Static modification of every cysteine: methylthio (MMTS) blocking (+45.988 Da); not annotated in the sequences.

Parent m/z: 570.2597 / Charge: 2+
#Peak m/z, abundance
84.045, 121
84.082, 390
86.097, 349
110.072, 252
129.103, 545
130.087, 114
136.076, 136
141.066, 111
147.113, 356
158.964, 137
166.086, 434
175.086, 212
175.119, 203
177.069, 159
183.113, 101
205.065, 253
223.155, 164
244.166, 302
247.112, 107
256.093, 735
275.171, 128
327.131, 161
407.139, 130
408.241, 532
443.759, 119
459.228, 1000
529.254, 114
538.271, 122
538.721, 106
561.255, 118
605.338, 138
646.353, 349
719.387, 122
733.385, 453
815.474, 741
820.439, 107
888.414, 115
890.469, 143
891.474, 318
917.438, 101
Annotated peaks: 147.113 y1, 275.171 y3, 646.353 y8, 733.385 y9, 205.065 b2, 407.139 b3, 129.103 y1-H2O, 130.087 y1-NH3, 459.228 y10-H2O^2+, 141.066 b2-CH4SO, 177.069 a2, 561.255 parent-H2O^2+, 84.082 immonium K-NH3, 86.097 immonium L/I
Peptide: M(ox)GW(ox)SGSGGLGAK (40%)

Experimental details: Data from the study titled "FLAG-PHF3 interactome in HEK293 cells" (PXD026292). The sample comes from Homo sapiens. The protein sample was treated with trypsin for digestion. Tandem mass spectra were obtained on Q Exactive by means of HCD fragmentation.